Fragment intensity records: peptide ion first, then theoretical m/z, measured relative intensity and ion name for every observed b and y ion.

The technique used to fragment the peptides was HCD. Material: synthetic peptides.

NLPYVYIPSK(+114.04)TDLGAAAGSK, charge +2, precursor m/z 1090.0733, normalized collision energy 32
1952.0123   40 [y18]
1592.8279   150 [y15]
1429.7645   150 [y14]
1316.6804   1000 [y13]
976.5098   70 [y18^2]
890.4578   40 [y10]
863.4662   60 [b7]
750.3821   150 [b6]
715.3859   40 [y14^2]
674.3832   80 [y8]
658.8439   130 [y13^2]
587.3188   80 [b5]
504.2776   50 [y6]
488.2504   50 [b4]
362.2034   60 [y4]
325.1870   60 [b3]
228.1343   40 [b2]

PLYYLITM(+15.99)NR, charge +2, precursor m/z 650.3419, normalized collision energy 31
1202.6238   130 [y9]
1089.5398   710 [y8]
926.4764   560 [y7]
763.4131   520 [y6]
650.3290   770 [y5]
537.2449   430 [y4]
436.1973   60 [y3]
374.2074   580 [b3]
289.1619   40 [y2]
211.1441   1000 [b2]
175.1190   40 [y1]

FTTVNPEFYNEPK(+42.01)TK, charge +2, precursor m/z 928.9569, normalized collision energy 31
1507.7427   40 [y12]
1408.6743   310 [y11]
1294.6313   1000 [y10]
1197.5786   70 [y9]
1068.5360   280 [y8]
921.4677   220 [y7]
758.4043   210 [y6]
647.8193   150 [y10^2]
644.3614   90 [y5]
563.2824   20 [b5]
515.3188   830 [y4]
418.2660   20 [y3]
350.1711   60 [b3]
249.1234   90 [b2]
248.1605   50 [y2]

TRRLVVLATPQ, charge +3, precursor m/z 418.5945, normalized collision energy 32
909.5992   80 [b8]
725.4781   40 [b6]
626.4097   30 [b5]
505.8271   770 [b9^2]
455.3033   1000 [b8^2]
419.7847   670 [b7^2]
363.2427   210 [b6^2]
313.7085   30 [b5^2]
244.1292   860 [y2]
207.6322   30 [b3^2]
147.0764   460 [y1]

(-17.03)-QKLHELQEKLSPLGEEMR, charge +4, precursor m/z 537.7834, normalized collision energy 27
989.5051   10 [b8]
857.4622   40 [b15^2]
831.4029   20 [y7]
792.9409   90 [b14^2]
764.4301   100 [b13^2]
734.3502   70 [y6]
732.4039   30 [b6]
708.8612   40 [y12^2]
707.8881   100 [b12^2]
659.3617   230 [b11^2]
644.8319   10 [y11^2]
621.2661   1000 [y5]
619.3198   20 [b5]
615.8457   20 [b10^2]
571.9772   40 [b15^3]
564.2446   160 [y4]
559.3036   10 [b9^2]
528.9630   40 [b14^3]
509.9558   120 [b13^3]
490.2773   30 [b4]
472.2611   500 [b12^3]
439.9102   40 [b11^3]
435.2020   250 [y3]
430.7349   20 [b7^2]
416.2051   70 [y7^2]
366.7056   40 [b6^2]
353.2183   20 [b3]
311.1367   60 [y5^2]
310.1635   20 [b5^2]
306.1594   110 [y2]
240.1343   50 [b2]
218.1047   10 [y3^2]
175.1190   70 [y1]

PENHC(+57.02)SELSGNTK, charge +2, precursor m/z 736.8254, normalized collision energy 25
1326.5380   80 [b12]
1246.5481   140 [y11]
1225.4902   110 [b11]
1132.5051   210 [y10]
1111.4473   80 [b10]
1054.4258   110 [b9]
995.4462   420 [y9]
967.3938   200 [b8]
854.3098   140 [b7]
835.4156   300 [y8]
748.3835   80 [y7]
725.2672   30 [b6]
688.2990   220 [y12^2]
663.7726   180 [b12^2]
638.2351   170 [b5]
623.7776   1000 [y11^2]
619.3409   150 [y6]
613.2488   70 [b11^2]
566.7562   120 [y10^2]
506.2569   210 [y5]
478.2045   220 [b4]
419.2249   170 [y4]
362.2034   60 [y3]
341.1456   210 [b3]
248.1605   160 [y2]
227.1026   120 [b2]
147.1128   100 [y1]

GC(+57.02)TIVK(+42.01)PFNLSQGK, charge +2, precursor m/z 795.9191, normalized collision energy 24
1373.7787   50 [y12]
1272.7311   70 [y11]
1172.6133   20 [b10]
1159.6470   380 [y10]
1060.5786   480 [y9]
945.4863   10 [b8]
890.4730   1000 [y8]
793.4203   20 [y7]
701.3651   170 [b6]
687.3930   50 [y12^2]
646.3519   40 [y6]
636.8691   40 [y11^2]
580.3271   60 [y10^2]
532.3090   20 [y5]
531.2595   110 [b5]
530.7929   60 [y9^2]
432.1911   120 [b4]
419.2249   60 [y4]
332.1928   20 [y3]
319.1071   130 [b3]
218.0594   40 [b2]
204.1343   40 [y2]

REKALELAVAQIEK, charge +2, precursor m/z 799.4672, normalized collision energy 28
1451.8217   230 [b13]
1322.7791   420 [b12]
1209.6949   630 [b11]
1081.6365   460 [b10]
1010.5993   560 [b9]
911.5309   250 [b8]
871.5247   120 [y8]
840.4938   180 [b7]
758.4407   140 [y7]
727.4097   290 [b6]
726.4145   520 [b13^2]
687.4036   160 [y6]
661.8932   420 [b12^2]
605.3511   1000 [b11^2]
598.3671   140 [b5]
588.3351   510 [y5]
541.3218   210 [b10^2]
517.2980   190 [y4]
505.8033   240 [b9^2]
485.2831   60 [b4]
456.2691   150 [b8^2]
414.2459   50 [b3]
389.2395   490 [y3]
276.1554   640 [y2]
147.1128   390 [y1]

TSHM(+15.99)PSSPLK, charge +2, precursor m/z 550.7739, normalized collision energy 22
775.4019   167 [y7]
628.3665   417 [y6]
500.2500   83 [y9^2]
473.1813   250 [b4]
456.7340   1000 [y8^2]
326.1459   167 [b3]

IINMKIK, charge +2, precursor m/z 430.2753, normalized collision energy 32
746.4593   470 [y6]
713.4379   10 [b6]
633.3752   1000 [y5]
600.3538   140 [b5]
519.3323   160 [y4]
388.2918   180 [y3]
373.7333   40 [y6^2]
341.2183   60 [b3]
317.1913   20 [y5^2]
260.1969   90 [y2]
227.1754   140 [b2]
147.1128   100 [y1]

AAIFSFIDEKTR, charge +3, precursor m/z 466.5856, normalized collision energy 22
995.5156   30 [y8]
908.4836   20 [y7]
761.4152   30 [y6]
663.8563   110 [y11^2]
648.3311   40 [y5]
628.3377   610 [y10^2]
571.7957   1000 [y9^2]
533.3042   10 [y4]
498.2614   400 [y8^2]
454.7455   60 [y7^2]
381.2112   20 [y6^2]
267.1557   20 [y4^2]
256.1656   80 [b3]
143.0815   110 [b2]

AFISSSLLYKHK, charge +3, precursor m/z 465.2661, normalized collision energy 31
1062.5942   270 [y9]
975.5622   220 [y8]
888.5302   160 [y7]
801.4981   140 [y6]
688.4141   330 [y5]
661.8770   70 [y11^2]
588.3428   770 [y10^2]
575.3300   290 [y4]
531.8007   1000 [y9^2]
488.2847   320 [y8^2]
444.7687   120 [y7^2]
412.2667   120 [y3]
401.2527   50 [y6^2]
344.7107   30 [y5^2]
332.1969   20 [b3]
284.1717   260 [y2]
219.1128   530 [b2]
147.1128   140 [y1]

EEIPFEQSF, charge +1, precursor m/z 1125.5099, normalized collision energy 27
960.4309   30 [b8]
873.3989   50 [b7]
867.4247   90 [y7]
754.3406   1000 [y6]
745.3403   60 [b6]
657.2878   20 [y5]
616.2977   20 [b5]
510.2195   40 [y4]
469.2293   20 [b4]
381.1768   60 [y3]
372.1765   40 [b3]
259.0925   70 [b2]
253.1183   40 [y2]
166.0863   20 [y1]

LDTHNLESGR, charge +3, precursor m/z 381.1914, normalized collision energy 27
812.4009   80 [y7]
694.3519   40 [b6]
675.3420   880 [y6]
581.2678   170 [b5]
561.2991   380 [y5]
514.7414   1000 [y9^2]
467.2249   40 [b4]
457.2279   460 [y8^2]
448.2150   510 [y4]
406.7041   850 [y7^2]
319.1725   590 [y3]
291.1375   40 [b5^2]
232.1404   70 [y2]
229.1183   90 [b2]
175.1190   80 [y1]
160.0899   10 [y3^2]